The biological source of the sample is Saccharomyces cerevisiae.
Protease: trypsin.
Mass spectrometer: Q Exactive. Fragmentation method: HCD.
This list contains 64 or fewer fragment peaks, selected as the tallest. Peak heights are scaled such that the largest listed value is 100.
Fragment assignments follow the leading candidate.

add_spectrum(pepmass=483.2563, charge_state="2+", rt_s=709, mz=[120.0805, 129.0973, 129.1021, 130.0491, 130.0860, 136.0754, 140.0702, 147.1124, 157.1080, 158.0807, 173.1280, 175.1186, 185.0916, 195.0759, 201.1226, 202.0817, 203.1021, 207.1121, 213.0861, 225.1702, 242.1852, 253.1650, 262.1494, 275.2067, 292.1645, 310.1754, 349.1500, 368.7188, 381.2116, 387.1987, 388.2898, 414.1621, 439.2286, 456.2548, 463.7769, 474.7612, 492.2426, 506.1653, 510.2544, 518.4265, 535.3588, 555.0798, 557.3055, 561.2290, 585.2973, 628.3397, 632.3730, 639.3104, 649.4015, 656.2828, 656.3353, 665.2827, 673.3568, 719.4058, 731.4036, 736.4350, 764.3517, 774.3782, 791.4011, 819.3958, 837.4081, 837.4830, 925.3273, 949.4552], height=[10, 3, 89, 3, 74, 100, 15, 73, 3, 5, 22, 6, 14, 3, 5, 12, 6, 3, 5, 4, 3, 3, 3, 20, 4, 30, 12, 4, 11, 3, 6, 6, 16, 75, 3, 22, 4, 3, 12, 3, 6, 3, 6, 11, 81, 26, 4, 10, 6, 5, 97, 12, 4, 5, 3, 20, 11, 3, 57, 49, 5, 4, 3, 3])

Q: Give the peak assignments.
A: 147.1124 [y1], 310.1754 [y2], 381.2116 [y3], 510.2544 [y4], 456.2548 [b4], 585.2973 [b5], 656.3353 [b6], 819.3958 [b7], 129.1021 [y1-H2O], 130.0860 [y1-NH3], 292.1645 [y2-H2O], 492.2426 [y4-H2O], 253.1650 [b2-NH3], 439.2286 [b4-NH3], 639.3104 [b6-NH3], 557.3055 [a5], 628.3397 [a6], 791.4011 [a7], 136.0754 [Imm-Y]

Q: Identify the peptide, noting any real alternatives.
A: RLADEAYK
Match probability: 99%
Probable co-eluting peptide: ETSNFIKK (2+), giving 275.2067 [y2], 388.2898 [y3], 535.3588 [y4], 649.4015 [y5], 736.4350 [y6], 837.4830 [y7]